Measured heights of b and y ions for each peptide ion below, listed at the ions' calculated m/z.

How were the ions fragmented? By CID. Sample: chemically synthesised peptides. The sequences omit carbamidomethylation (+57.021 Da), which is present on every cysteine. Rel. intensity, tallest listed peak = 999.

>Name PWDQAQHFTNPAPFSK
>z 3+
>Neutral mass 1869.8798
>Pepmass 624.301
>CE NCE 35
m/z (Th)   I          annotation
234.145    20         y2
284.139    170        b2
323.682    20         y6++
381.213    20         y3
399.166    130        b3
432.193    240        b7++
478.266    270        y4
504.761    10         y9++
505.728    120        b8++
527.225    50         b4
549.303    40         y5
556.251    120        b9++
573.291    180        y10++
598.262    30         b5
613.273    270        b10++
646.356    380        y6
661.799    30         b11++
672.838    60         y12++
697.318    100        b12++
726.321    80         b6
736.868    180        y13++
760.399    150        y7
794.381    999        y14++
819.378    30         b14++
861.446    290        y8
862.894    160        b15++
863.379    110        b7
887.421    509        y15++
1008.515   110        y9
1010.448   20         b8
1111.496   40         b9
1145.574   30         y10
1225.538   20         b10
1393.628   20         b12

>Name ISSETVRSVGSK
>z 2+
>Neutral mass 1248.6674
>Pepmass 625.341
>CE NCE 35
m/z (Th)   I          annotation
201.123    37         b2
234.145    49         y2
291.166    171        y3
387.211    37         b7++
390.235    49         y4
417.198    85         b4
430.727    12         b8++
477.267    122        y5
481.767    110        y9++
508.772    24         b10++
518.246    24         b5
525.283    682        y10++
552.288    12         b11++
568.799    999        y11++
633.368    158        y6
732.436    183        y7
773.415    134        b7
833.484    305        y8
860.447    61         b8
959.516    329        b9
962.527    97         y9
1016.537   171        b10
1049.559   256        y10
1103.569   207        b11
1136.591   97         y11

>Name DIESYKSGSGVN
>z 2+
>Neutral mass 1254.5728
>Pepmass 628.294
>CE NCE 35
m/z (Th)   I          annotation
229.118    210        b2
232.129    20         y2
289.151    60         y3
358.161    210        b3
376.183    70         y4
406.201    20         y8++
412.195    10         b7++
433.204    80         y5
445.193    180        b4
449.717    20         y9++
484.222    20         b9++
512.733    50         b10++
514.238    260        y10++
520.236    400        y6
562.267    619        b11++
570.780    80         y11++
608.256    270        b5
648.331    749        y7
736.351    160        b6
811.394    390        y8
823.383    110        b7
880.405    150        b8
898.427    639        y9
967.437    140        b9
1024.458   130        b10
1027.469   569        y10
1123.527   999        b11

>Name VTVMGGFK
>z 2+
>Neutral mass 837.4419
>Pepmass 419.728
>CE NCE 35
m/z (Th)   I          annotation
201.123    380        b2
300.192    30         b3
319.670    40         y6++
370.194    20         y7++
408.224    120        y4
431.232    30         b4
539.265    220        y5
638.333    999        y6
692.344    20         b7
739.381    130        y7

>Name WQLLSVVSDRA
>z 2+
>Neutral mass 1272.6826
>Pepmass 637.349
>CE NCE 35
m/z (Th)   I          annotation
246.156    50         y2
315.145    400        b2
361.183    60         y3
423.738    20         y8++
428.229    240        b3
448.215    300        y4
480.280    20         y9++
541.313    210        b4
544.309    40         y10++
547.283    420        y5
592.825    340        b10++
628.345    290        b5
646.352    160        y6
727.414    100        b6
733.384    529        y7
826.482    70         b7
846.468    480        y8
913.514    20         b8
959.552    999        y9
1028.541   40         b9
1087.611   40         y10

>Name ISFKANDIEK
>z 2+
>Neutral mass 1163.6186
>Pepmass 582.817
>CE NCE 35
m/z (Th)   I          annotation
201.123    40         b2
276.155    210        y2
331.187    20         b6++
348.192    20         b3
389.239    290        y3
409.224    140        y7++
476.287    60         b4
482.759    799        y8++
504.266    60         y4
509.764    20         b9++
526.275    999        y9++
547.324    80         b5
618.309    190        y5
661.367    40         b6
689.346    829        y6
776.394    290        b7
817.441    310        y7
889.478    110        b8
964.510    190        y8
1018.520   170        b9
1051.542   50         y9

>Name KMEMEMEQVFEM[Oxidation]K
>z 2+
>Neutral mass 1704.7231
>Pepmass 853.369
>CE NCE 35
m/z (Th)   I          annotation
294.148    200        y2
423.191    200        y3
520.226    200        b4
570.259    799        y4
649.268    300        b5
669.328    400        y5
706.798    200        b11++
780.309    699        b6
789.321    999        y12++
797.386    500        y6
909.352    500        b7
926.429    400        y7
1037.410   300        b8
1057.469   699        y8
1136.479   999        b9
1186.512   400        y9
1283.547   599        b10
1317.552   300        y10
1412.589   699        b11
1446.595   400        y11
1577.635   400        y12

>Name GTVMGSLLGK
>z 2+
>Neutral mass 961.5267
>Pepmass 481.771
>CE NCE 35
m/z (Th)   I          annotation
147.113    30         y1
159.076    60         b2
204.134    290        y2
258.145    150        b3
259.171    20         y5++
317.218    160        y3
353.202    30         y7++
389.185    390        b4
402.736    789        y8++
430.302    130        y4
446.207    150        b5
453.260    180        y9++
517.334    200        y5
533.239    60         b6
574.356    999        y6
646.323    100        b7
705.396    989        y7
759.407    330        b8
804.465    400        y8
816.428    70         b9

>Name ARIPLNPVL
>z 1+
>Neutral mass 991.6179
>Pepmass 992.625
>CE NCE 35
m/z (Th)   I          annotation
328.223    103        y3
341.230    207        b3
438.282    310        b4
442.266    138        y4
551.366    207        b5
652.403    517        y6
665.409    999        b6
762.462    103        b7
765.487    482        y7
861.531    758        b8

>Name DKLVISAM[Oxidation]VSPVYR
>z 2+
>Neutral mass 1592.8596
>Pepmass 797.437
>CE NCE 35
m/z (Th)   I          annotation
244.129    40         b2
338.182    50         y2
357.213    130        b3
364.221    10         b7++
437.251    30         y3
456.282    340        b4
469.742    10         y8++
487.273    10         b9++
513.258    30         y9++
530.789    30         b10++
534.303    619        y4
569.366    440        b5
579.315    40         b11++
619.334    30         y11++
621.336    579        y5
628.850    30         b12++
656.398    150        b6
675.876    40         y12++
710.381    60         b13++
720.404    240        y6
727.435    180        b7
739.924    190        y13++
867.439    250        y7
874.470    160        b8
938.476    310        y8
973.539    290        b9
1025.508   999        y9
1060.571   320        b10
1138.593   779        y10
1237.661   310        y11
1256.692   60         b12
1350.745   140        y12
1419.755   80         b13

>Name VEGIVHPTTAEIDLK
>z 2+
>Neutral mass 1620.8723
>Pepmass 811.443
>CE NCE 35
m/z (Th)   I          annotation
260.197    100        y2
286.140    40         b3
375.224    40         y3
399.224    80         b4
488.308    50         y4
494.271    20         y9++
498.292    60         b5
562.801    90         y10++
567.793    20         b11++
612.335    50         y11++
617.350    50         y5
635.351    490        b6
668.877    10         y12++
681.849    40         b13++
688.388    70         y6
697.388    300        y13++
732.404    50         b7
738.391    20         b14++
761.909    50         y14++
789.435    100        y7
833.452    10         b8
890.483    60         y8
934.499    20         b9
987.536    999        y9
1005.536   30         b10
1124.595   500        y10
1134.579   120        b11
1223.663   180        y11
1247.663   70         b12
1362.690   330        b13
1393.769   10         y13
1475.774   100        b14

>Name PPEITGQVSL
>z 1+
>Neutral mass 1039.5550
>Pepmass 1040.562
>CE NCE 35
m/z (Th)   I          annotation
324.155    100        b3
437.239    330        b4
538.287    180        b5
595.309    70         b6
604.330    20         y6
717.414    50         y7
723.367    529        b7
822.436    999        b8
846.457    10         y8
909.468    270        b9
943.509    120        y9

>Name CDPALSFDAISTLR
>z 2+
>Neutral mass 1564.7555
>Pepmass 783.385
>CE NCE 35
m/z (Th)   I          annotation
276.065    80         b2
288.203    20         y2
373.118    20         b3
389.251    80         y3
444.155    90         b4
476.283    340        y4
557.239    460        b5
589.367    90         y5
644.271    160        b6
645.856    999        y12++
660.404    110        y6
703.370    20         y13++
775.431    200        y7
791.339    30         b7
906.366    60         b8
922.499    290        y8
977.403    60         b9
1009.531   859        y9
1090.487   200        b10
1122.615   210        y10
1177.519   30         b11
1193.652   40         y11
1278.567   20         b12
1290.705   290        y12
1391.651   20         b13

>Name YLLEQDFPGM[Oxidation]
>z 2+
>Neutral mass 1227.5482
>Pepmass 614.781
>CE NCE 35
m/z (Th)   I          annotation
223.075    51         y2
277.155    68         b2
320.127    999        y3
390.239    68         b3
467.196    271        y4
519.281    203        b4
582.223    254        y5
647.340    119        b5
710.281    254        y6
762.367    203        b6
839.324    169        y7
909.435    931        b7
1006.488   85         b8
1063.510   152        b9